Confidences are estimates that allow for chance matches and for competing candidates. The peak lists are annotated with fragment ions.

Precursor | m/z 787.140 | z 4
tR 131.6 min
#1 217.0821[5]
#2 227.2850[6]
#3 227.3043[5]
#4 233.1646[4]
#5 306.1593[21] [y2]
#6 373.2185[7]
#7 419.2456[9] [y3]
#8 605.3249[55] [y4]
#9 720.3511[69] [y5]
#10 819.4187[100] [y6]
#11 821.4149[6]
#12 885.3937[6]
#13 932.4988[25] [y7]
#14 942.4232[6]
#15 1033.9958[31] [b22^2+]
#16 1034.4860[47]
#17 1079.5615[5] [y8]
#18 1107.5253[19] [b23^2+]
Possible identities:
  ALIGGLGANHAAFHAADGSGYDFIVDWLMR (confidence 60%)
Measured neutral mass: 3144.531 Da

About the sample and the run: Sample source (organism): Paracoccus denitrificans PD1222. Experimental condition: strain: PD1222; material: cells; time: mid-exponential phase; extract: SDS lysate, tryptic peptides (SP3). Proteolytic enzyme: trypsin. The spectra were recorded on Q Exactive.